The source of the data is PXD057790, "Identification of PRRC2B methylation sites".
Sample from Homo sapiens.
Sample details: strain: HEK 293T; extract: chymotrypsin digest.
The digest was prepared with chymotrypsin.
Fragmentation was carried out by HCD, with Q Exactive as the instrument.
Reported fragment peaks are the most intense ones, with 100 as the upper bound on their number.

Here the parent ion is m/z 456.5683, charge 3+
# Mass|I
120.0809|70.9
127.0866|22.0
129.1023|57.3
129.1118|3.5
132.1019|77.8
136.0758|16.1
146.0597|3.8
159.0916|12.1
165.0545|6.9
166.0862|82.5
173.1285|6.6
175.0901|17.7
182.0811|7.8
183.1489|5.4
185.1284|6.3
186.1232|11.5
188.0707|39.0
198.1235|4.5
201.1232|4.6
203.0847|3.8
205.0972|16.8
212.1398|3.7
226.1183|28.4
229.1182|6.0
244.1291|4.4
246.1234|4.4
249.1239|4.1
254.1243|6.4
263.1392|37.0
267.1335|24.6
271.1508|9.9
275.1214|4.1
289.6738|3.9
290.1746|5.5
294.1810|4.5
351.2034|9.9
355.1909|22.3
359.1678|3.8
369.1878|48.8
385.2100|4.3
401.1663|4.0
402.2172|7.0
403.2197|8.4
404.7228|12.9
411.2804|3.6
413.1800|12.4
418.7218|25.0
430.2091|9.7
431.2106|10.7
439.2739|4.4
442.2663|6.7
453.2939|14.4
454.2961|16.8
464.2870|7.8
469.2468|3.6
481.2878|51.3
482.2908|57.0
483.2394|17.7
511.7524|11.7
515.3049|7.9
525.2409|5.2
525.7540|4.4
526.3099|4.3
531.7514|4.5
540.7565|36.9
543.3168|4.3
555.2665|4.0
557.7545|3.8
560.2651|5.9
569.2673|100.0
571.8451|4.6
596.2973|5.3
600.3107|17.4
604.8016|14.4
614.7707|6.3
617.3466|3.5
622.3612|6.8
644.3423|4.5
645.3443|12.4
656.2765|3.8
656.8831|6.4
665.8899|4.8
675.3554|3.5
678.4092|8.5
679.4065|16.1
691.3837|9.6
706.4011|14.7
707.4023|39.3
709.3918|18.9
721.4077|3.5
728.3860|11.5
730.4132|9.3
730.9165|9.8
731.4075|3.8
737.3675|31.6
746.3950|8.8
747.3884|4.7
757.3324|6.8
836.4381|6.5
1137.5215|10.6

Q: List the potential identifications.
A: DSRLQHVEDGVL
Estimated confidence: 99%

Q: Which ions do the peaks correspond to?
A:
129.1118 imm R
132.1019 y1
359.1678 b3
369.1878 b6 2+
385.2100 y4-H2O
401.1663 int VEDG
403.2197 y4
418.7218 b7 2+
483.2394 b8 2+
531.7514 b9-H2O 2+
540.7565 b9 2+
560.2651 b10-H2O 2+
569.2673 b10 2+
600.3107 b5
737.3675 b6
836.4381 b7
1137.5215 b10

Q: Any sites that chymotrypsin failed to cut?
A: Yes: after L4 (1 in all).